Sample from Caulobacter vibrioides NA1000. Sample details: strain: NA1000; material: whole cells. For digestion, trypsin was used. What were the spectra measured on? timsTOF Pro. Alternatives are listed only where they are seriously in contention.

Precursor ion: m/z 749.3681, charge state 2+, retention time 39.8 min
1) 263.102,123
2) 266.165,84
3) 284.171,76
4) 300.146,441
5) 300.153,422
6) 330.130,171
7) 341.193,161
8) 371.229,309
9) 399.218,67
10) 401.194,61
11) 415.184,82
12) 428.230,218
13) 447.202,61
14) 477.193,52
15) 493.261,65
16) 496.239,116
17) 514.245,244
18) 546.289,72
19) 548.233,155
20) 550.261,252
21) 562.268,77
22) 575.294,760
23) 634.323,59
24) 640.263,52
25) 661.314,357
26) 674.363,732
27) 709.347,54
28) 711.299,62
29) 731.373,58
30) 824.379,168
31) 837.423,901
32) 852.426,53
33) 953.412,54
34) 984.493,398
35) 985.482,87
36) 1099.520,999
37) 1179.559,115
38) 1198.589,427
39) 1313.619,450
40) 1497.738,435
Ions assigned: 284.17 y2; 341.19 y3; 428.23 y4; 575.29 y5; 674.36 y6; 837.42 y7; 984.49 y8; 1099.52 y9; 550.26 y9++; 1198.59 y10; 1313.62 y11; 300.15 b3; 399.22 b4; 514.25 b5; 661.31 b6; 824.38 b7; 496.24 b5-H2O; 371.23 a4; 1497.74 p; 263.10 internal DF; 330.13 internal DVD
ID: ALDVDFYVFSGHK
Match confidence: 99%
Mods: none | Elemental formula: C71H100N16O20 | Precursor mass error: -5.6 ppm | Bonds covered: 10 of 12 | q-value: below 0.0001 | Taxon: Caulobacter vibrioides | Observed mass: 1496.722 Da | Residues whose order the peaks leave open: A1-L2, H12-K13